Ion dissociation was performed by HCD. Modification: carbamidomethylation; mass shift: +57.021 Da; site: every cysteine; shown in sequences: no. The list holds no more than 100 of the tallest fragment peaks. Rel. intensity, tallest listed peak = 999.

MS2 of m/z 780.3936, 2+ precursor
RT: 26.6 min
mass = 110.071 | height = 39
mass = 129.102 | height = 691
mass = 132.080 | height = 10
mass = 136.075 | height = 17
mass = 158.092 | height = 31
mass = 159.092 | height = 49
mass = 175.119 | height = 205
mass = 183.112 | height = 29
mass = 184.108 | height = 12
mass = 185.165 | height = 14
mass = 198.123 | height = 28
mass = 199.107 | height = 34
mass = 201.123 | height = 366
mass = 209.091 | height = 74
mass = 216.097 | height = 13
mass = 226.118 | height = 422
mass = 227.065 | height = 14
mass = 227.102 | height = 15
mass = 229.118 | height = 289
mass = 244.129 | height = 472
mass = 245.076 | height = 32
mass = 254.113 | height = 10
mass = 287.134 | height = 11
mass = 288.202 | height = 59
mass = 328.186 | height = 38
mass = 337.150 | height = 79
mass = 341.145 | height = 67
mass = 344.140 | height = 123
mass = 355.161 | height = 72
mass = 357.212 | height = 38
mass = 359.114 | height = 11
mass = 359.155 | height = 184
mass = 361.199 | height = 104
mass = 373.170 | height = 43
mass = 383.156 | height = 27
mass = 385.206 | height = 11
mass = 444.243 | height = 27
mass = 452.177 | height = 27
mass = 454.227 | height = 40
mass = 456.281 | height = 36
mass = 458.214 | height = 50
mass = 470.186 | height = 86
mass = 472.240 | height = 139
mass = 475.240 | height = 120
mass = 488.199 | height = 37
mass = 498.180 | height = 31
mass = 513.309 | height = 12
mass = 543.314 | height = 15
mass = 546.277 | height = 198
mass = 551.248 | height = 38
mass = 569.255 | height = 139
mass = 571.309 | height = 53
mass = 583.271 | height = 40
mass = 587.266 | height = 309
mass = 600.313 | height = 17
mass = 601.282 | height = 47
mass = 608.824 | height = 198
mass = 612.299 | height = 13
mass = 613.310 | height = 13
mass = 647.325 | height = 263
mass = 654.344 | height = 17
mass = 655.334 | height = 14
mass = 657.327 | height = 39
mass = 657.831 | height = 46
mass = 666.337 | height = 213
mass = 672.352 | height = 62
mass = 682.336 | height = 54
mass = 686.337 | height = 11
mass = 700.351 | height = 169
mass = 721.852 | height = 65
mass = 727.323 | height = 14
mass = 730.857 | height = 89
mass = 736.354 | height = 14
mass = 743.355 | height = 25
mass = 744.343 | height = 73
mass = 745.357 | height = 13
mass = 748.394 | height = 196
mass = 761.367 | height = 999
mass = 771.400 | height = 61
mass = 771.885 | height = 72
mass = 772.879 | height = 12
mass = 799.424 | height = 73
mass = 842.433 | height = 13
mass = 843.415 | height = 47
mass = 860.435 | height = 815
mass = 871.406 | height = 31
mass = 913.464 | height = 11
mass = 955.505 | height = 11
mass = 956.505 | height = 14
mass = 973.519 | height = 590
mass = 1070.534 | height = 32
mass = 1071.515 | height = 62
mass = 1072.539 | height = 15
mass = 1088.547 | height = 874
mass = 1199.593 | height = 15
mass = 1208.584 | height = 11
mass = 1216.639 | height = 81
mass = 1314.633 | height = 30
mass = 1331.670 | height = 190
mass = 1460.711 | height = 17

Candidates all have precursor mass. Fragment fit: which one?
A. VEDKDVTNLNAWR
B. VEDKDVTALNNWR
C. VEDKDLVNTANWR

Option C. b and y ions matched: 17 for A, 17 for B and 23 for C.

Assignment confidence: 0.99
Interpreted peaks:
* 761.367 = y6
* 1088.547 = y9
* 860.435 = y7
* 973.519 = y8
* 244.129 = internal-DK
* 201.123 = a2
* 587.266 = b5
* 229.118 = b2
* 647.325 = y5
* 666.337 = y11(2+)
* 175.119 = y1
* 546.277 = y4
* 608.824 = y10(2+)
* 1331.670 = y11
* 359.155 = internal-DKD
* 700.351 = b6
* 472.240 = b4
* 569.255 = b5-18
* 344.140 = b3
* 475.240 = y3
* 361.199 = y2
* 730.857 = y12(2+)
* 1216.639 = y10
* 744.343 = y6-17
* 799.424 = b7
* 355.161 = internal-EDK-18
* 771.885 = precursor-17(2+)
* 721.852 = y12-18(2+)
* 1071.515 = y9-17
* 672.352 = a6
* 682.336 = b6-18
* 458.214 = y3-17
* 159.092 = immonium W
* 843.415 = y7-17
* 657.831 = y11-17(2+)
* 373.170 = internal-EDK
* 454.227 = b4-18
* 657.327 = y11-18(2+)
* 328.186 = internal-DLV
* 357.212 = internal-KDL
* 488.199 = internal-EDKD
* 456.281 = internal-KDLV
* 1070.534 = y9-18
* 245.076 = internal-ED
* 158.092 = y1-17
* 1314.633 = y11-17
* 444.243 = a4
* 743.355 = y6-18
* 600.313 = y10-17(2+)
* 1460.711 = y12
* 1199.593 = b11
* 227.065 = internal-ED-18
* 842.433 = y7-18
* 216.097 = internal-NT
* 913.464 = b8
* 955.505 = y8-18
* 287.134 = internal-NTA